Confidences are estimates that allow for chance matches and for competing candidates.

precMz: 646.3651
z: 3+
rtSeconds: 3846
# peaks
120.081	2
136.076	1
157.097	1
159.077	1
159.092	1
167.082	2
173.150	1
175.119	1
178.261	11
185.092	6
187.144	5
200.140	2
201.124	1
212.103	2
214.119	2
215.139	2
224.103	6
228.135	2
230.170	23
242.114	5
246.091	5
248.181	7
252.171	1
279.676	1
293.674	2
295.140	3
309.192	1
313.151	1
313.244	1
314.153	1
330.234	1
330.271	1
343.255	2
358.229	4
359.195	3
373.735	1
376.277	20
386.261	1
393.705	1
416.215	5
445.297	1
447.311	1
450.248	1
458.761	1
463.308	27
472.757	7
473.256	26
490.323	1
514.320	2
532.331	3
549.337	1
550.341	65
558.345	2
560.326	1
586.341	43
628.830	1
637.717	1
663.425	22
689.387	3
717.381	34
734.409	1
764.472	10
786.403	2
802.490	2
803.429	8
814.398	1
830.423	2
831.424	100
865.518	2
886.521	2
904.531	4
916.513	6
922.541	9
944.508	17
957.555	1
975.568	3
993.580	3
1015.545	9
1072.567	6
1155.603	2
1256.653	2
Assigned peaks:
m/z 159.077: internal GT
m/z 187.144: internal TL-CO
m/z 200.140: internal NI-CO
m/z 201.124: internal LS
m/z 215.139: internal TL
m/z 228.135: internal NI
m/z 230.170: tag ion
m/z 246.091: internal MN
m/z 330.234: a1
m/z 358.229: b1
m/z 373.735: y5-H2O 2+
m/z 376.277: y1
m/z 445.297: y2-H2O
m/z 463.308: y2
m/z 473.256: b2
m/z 532.331: y3-H2O
m/z 550.341: y3
m/z 558.345: a3
m/z 586.341: b3
m/z 663.425: y4
m/z 689.387: a4
m/z 717.381: b4
m/z 764.472: y5
m/z 803.429: a5
m/z 814.398: b5-NH3
m/z 831.424: b5
m/z 865.518: y6
m/z 904.531: y7-H2O
m/z 916.513: a6
m/z 922.541: y7
m/z 944.508: b6
m/z 975.568: y8-H2O
m/z 993.580: y8
m/z 1015.545: b7
m/z 1072.567: b8
m/z 1155.603: b9-H2O
m/z 1256.653: b10-H2O
First choice: (+229.16)-QDLMNIAGTTLSSK(+229.16) (0.99)
Bonds covered: 13 of 13 | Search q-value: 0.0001 | Taxon: Cricetulus griseus | Precursor neutral mass: 1936.073 Da | Residues whose order the peaks leave open: none

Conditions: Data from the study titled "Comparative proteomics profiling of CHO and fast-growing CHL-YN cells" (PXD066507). Sample origin: Cricetulus griseus. The sample: tmt channels: CHO-K1-IgG cells, CHL-YN-IgG cells, lung tissue (triplicates); fraction: 24. Enzyme used for proteolysis: trypsin. Peptides were fragmented with HCD and the spectra were recorded on Orbitrap Fusion Lumos.